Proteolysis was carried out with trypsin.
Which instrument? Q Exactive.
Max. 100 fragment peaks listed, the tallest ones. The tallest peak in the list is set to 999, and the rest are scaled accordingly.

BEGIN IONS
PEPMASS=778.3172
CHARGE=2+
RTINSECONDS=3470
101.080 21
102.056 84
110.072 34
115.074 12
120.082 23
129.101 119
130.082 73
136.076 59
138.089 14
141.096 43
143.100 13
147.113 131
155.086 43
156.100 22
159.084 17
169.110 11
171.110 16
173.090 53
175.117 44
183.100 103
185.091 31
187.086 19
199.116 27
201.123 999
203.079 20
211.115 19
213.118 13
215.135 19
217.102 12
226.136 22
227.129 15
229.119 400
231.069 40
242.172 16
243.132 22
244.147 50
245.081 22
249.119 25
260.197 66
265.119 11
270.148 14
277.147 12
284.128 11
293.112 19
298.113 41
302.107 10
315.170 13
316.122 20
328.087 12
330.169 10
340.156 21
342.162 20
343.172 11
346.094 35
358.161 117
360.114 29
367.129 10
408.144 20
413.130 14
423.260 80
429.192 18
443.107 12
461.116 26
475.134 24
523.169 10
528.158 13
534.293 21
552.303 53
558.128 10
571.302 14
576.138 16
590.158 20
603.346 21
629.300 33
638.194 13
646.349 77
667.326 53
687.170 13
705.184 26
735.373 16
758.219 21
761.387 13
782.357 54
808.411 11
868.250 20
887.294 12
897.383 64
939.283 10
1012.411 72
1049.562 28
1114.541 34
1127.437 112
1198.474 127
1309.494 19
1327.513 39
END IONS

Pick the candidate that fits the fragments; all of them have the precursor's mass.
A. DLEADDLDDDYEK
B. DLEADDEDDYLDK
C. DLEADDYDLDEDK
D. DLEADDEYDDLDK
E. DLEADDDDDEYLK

Best fit: E
Matching the b and y ions to the spectrum gives 9 for A, 9 for B, 9 for C, 9 for D and 13 for E.

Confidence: 0.99
Interpreted peaks:
immonium E 102.056
y1-H2O 129.101
immonium Y 136.076
y1 147.113
a2 201.123
b2 229.119
internal-LE 243.132
y2 260.197
internal-EY-CO 265.119
internal-EY 293.112
a3 330.169
b3 358.161
y3 423.260
internal-DDDD 461.116
internal-DDDE 475.134
internal-DDEY 523.169
y4-H2O 534.293
y4 552.303
y5 667.326
y6 782.357
y7 897.383
y8 1012.411
y9 1127.437
y10 1198.474
y11 1327.513